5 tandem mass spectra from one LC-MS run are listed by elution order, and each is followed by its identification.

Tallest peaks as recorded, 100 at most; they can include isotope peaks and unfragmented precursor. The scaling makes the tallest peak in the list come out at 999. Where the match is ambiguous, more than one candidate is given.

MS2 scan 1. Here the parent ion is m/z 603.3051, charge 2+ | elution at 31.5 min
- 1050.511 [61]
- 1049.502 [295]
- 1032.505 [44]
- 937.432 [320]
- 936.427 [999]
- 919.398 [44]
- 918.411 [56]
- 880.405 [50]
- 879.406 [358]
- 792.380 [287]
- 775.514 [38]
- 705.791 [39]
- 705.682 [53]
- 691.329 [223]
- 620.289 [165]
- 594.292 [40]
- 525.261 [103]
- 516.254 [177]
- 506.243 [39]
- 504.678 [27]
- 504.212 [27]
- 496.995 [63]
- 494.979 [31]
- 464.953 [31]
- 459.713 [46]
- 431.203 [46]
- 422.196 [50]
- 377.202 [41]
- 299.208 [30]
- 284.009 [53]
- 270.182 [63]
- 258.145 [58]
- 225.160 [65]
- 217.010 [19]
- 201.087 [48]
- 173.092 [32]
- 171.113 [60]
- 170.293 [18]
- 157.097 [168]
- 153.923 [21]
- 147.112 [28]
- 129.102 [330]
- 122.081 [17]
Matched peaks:
m/z 147.112: y1 +K
m/z 377.202: y3 +TE
m/z 506.243: y4 +E
m/z 620.289: y5 +N
m/z 691.329: y6 +A
m/z 792.380: y7 +T
m/z 879.406: y8 +S
m/z 936.427: y9 +G
m/z 1049.502: y10 +L
m/z 525.261: y10²⁺
m/z 157.097: b2 +GV
m/z 270.182: b3 +L
m/z 258.145: y2-H2O
m/z 431.203: y8-H2O²⁺
m/z 918.411: y9-H2O
m/z 919.398: y9-NH3
m/z 459.713: y9-H2O²⁺
m/z 516.254: y10-H2O²⁺
m/z 129.102: a2
m/z 594.292: precursor-H2O²⁺
m/z 171.113: LG internal
m/z 173.092: TA internal
m/z 880.405: y8 M+1
m/z 937.432: y9 M+1
m/z 1050.511: y10 M+1
Possible peptides: {"GVLGSTANETEK": "99%"}
Intensity explained: 86%; Protein match: Homeobox protein MOX-1 (MEOX1, P50221)

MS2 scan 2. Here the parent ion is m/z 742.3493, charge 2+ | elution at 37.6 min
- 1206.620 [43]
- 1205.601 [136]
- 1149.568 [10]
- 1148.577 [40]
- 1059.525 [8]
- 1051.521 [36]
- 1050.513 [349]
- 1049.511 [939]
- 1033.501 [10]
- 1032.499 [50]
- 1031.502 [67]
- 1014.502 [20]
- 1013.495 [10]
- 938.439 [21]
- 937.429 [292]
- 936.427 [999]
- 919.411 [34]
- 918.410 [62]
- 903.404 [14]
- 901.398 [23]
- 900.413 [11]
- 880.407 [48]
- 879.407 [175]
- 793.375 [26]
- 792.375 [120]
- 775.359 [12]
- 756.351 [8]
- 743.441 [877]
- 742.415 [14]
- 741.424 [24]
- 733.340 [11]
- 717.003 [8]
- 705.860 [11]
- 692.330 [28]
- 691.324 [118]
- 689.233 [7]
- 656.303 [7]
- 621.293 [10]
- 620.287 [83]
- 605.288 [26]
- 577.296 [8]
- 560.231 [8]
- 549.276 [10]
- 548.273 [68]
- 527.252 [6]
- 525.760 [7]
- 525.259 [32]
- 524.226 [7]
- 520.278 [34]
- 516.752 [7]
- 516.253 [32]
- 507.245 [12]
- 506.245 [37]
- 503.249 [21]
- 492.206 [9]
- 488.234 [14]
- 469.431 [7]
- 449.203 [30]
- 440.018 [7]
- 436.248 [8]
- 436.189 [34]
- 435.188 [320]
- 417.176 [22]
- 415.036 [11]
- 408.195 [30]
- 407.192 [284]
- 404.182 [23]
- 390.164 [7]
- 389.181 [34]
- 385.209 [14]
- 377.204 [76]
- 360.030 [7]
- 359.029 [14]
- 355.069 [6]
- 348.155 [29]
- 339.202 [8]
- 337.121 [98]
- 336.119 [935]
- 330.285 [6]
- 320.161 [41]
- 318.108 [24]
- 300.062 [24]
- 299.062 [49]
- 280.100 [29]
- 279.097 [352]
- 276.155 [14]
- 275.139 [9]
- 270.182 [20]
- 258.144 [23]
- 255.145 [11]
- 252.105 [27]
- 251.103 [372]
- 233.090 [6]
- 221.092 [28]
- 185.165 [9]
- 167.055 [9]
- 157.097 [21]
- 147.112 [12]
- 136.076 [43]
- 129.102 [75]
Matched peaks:
m/z 147.112: y1 +K
m/z 276.155: y2 +E
m/z 377.204: y3 +T
m/z 506.245: y4 +E
m/z 620.287: y5 +N
m/z 691.324: y6 +A
m/z 792.375: y7 +T
m/z 879.407: y8 +S
m/z 936.427: y9 +G
m/z 1049.511: y10 +L
m/z 525.259: y10²⁺
m/z 1148.577: y11 +V
m/z 1205.601: y12 +G
m/z 279.097: b2 +DY
m/z 336.119: b3 +G
m/z 435.188: b4 +V
m/z 548.273: b5 +L
m/z 605.288: b6 +G
m/z 129.102: y1-H2O
m/z 258.144: y2-H2O
m/z 488.234: y4-H2O
m/z 918.410: y9-H2O
m/z 1031.502: y10-H2O
m/z 516.253: y10-H2O²⁺
m/z 318.108: b3-H2O
m/z 417.176: b4-H2O
m/z 775.359: b8-H2O
m/z 251.103: a2
m/z 407.192: a4
m/z 520.278: a5
m/z 577.296: a6
m/z 733.340: precursor-H2O²⁺
m/z 157.097: GV internal
m/z 221.092: YG internal
m/z 270.182: GVL internal
m/z 320.161: YGV internal
m/z 136.076: immonium Y
m/z 252.105: a2 M+1
m/z 280.100: b2 M+1
m/z 337.121: b3 M+1
m/z 408.195: a4 M+1
m/z 436.189: b4 M+1
m/z 507.245: y4 M+1
m/z 516.752: y10-H2O²⁺ M+1
m/z 525.760: y10²⁺ M+1
m/z 549.276: b5 M+1
m/z 621.293: y5 M+1
m/z 692.330: y6 M+1
m/z 793.375: y7 M+1
m/z 880.407: y8 M+1
m/z 919.411: y9-H2O M+1
m/z 937.429: y9 M+1
m/z 938.439: y9 M+2
m/z 1032.499: y10-H2O M+1
m/z 1033.501: y10-H2O M+2
m/z 1050.513: y10 M+1
m/z 1051.521: y10 M+2
Possible peptides: {"DYGVLGSTANETEK": "99%"}
Intensity explained: 82%; Protein match: Homeobox protein MOX-1 (MEOX1, P50221)

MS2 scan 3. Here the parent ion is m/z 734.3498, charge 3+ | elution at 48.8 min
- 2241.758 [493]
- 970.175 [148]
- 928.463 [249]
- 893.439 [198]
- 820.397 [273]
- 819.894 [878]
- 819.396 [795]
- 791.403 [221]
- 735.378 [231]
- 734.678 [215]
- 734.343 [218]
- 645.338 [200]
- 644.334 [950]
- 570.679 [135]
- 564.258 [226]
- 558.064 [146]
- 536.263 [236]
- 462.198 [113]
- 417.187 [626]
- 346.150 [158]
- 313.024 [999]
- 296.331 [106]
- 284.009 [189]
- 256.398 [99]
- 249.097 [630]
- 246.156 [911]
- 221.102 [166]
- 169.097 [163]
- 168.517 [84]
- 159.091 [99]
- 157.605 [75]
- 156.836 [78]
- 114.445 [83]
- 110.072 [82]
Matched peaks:
m/z 246.156: y2 +AR
m/z 644.334: y6
m/z 791.403: y7 +F
m/z 928.463: y8 +H
m/z 819.396: y14²⁺
m/z 249.097: b2 +(-17.03)-QH
m/z 346.150: b3 +P
m/z 417.187: b4 +A
m/z 564.258: b5 +F
m/z 221.102: a2
m/z 536.263: a5
m/z 734.343: precursor³⁺
m/z 169.097: PA internal
m/z 110.072: immonium H
m/z 159.091: immonium W
m/z 645.338: y6 M+1
m/z 734.678: precursor³⁺ M+1
m/z 819.894: y14²⁺ M+1
m/z 820.397: y14²⁺ M+2
Possible peptides: {"(-17.03)-QHPAFPQSPNWHFPVSDAR": "90%"}
Intensity explained: 70%; Protein match: Homeobox protein MOX-1 (MEOX1, P50221)

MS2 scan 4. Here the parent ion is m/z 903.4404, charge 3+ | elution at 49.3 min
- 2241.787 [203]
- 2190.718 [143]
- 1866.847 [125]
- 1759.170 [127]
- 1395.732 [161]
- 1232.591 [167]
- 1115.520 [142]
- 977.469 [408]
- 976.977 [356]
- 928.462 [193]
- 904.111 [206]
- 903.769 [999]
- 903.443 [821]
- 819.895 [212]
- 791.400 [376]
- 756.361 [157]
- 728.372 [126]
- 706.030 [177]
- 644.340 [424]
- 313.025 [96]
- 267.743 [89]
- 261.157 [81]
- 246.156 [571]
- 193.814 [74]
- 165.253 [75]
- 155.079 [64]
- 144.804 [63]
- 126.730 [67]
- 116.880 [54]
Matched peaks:
m/z 246.156: y2 +AR
m/z 644.340: y6
m/z 791.400: y7 +F
m/z 928.462: y8 +H
m/z 976.977: y17²⁺
m/z 261.157: b2 +IF
m/z 756.361: b6
m/z 728.372: a6
m/z 903.443: precursor³⁺
Possible peptides: {"IFTEQHPAFPQSPNWHFPVSDAR": "90%"}
Intensity explained: 46%; Protein match: Homeobox protein MOX-1 (MEOX1, P50221)

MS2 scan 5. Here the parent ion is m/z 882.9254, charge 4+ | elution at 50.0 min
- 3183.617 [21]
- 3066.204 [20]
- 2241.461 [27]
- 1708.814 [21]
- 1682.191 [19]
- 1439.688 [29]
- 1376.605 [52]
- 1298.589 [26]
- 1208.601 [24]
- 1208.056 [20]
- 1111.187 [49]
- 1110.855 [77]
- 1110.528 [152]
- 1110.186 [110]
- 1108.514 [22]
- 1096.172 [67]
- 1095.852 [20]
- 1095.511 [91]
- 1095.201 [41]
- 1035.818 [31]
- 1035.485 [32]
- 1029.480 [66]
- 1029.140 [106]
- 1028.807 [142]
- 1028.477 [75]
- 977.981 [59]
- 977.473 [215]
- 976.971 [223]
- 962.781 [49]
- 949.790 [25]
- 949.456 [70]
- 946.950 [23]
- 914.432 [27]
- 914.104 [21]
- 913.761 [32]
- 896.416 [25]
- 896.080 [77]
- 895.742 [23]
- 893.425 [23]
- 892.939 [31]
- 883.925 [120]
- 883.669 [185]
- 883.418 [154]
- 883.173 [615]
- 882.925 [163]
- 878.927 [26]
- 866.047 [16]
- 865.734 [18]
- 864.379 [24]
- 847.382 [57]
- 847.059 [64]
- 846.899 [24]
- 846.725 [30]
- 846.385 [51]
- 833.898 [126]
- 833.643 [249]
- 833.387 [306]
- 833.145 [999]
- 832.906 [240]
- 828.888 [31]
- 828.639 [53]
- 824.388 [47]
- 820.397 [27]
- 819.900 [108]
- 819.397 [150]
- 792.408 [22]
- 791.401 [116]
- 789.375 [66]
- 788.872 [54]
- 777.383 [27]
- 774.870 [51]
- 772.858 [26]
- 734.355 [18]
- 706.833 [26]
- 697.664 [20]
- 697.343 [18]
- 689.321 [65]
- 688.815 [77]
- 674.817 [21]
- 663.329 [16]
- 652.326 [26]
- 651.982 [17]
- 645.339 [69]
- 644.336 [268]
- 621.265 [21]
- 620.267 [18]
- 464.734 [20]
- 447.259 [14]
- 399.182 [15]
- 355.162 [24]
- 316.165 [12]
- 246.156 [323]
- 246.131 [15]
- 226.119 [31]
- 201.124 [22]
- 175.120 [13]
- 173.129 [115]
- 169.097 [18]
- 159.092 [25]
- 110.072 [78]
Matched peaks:
m/z 175.120: y1 +R
m/z 246.156: y2 +A
m/z 644.336: y6
m/z 791.401: y7 +F
m/z 464.734: y8²⁺ +H
m/z 663.329: y11²⁺ +PNW
m/z 706.833: y12²⁺ +S
m/z 819.397: y14²⁺ +PQ
m/z 892.939: y15²⁺ +F
m/z 976.971: y17²⁺ +PA
m/z 697.343: y18³⁺ +H
m/z 865.734: y22³⁺
m/z 1110.186: y28³⁺
m/z 201.124: b2 +SL
m/z 1439.688: b12
m/z 788.872: b13²⁺ +H
m/z 1208.056: b21²⁺
m/z 1095.201: b28³⁺
m/z 828.888: b14-NH3²⁺
m/z 173.129: a2
m/z 882.925: precursor⁴⁺
m/z 316.165: PAF internal
m/z 355.162: PQE internal
m/z 621.265: PQEEH internal
m/z 110.072: immonium H
m/z 159.092: immonium W
m/z 645.339: y6 M+1
m/z 789.375: b13²⁺ M+1
m/z 792.408: y7 M+1
m/z 819.900: y14²⁺ M+1
m/z 820.397: y14²⁺ M+2
m/z 883.173: precursor⁴⁺ M+1
m/z 883.418: precursor⁴⁺ M+2
m/z 883.669: precursor⁴⁺ M+3
m/z 977.473: y17²⁺ M+1
m/z 977.981: y17²⁺ M+2
m/z 1110.528: y28³⁺ M+1
m/z 1110.855: y28³⁺ M+2
m/z 1111.187: y28³⁺ M+3
Possible peptides: {"SLPQEEHIFTEQHPAFPQSPNWHFPVSDAR": "90%"}
Intensity explained: 48%; Protein match: Homeobox protein MOX-1 (MEOX1, P50221)

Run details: Sample species: Homo sapiens. Fragmentation type: HCD.